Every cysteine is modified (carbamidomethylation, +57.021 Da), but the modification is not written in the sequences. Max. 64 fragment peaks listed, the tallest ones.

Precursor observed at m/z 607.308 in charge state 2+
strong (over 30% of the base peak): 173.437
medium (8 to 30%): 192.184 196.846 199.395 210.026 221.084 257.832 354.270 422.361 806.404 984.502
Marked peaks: 806.404 is b7 | 984.502 is y9
Best hit: TQSQTFLSSSK
Estimated confidence: 60%
Precursor neutral mass: 1212.601 Da

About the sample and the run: organism=Mus musculus. Sample conditions: material: testis lysate; treatment: SLX/SLXL1 antibody immunoprecipitation. Digested with trypsin. Dissociation method: HCD.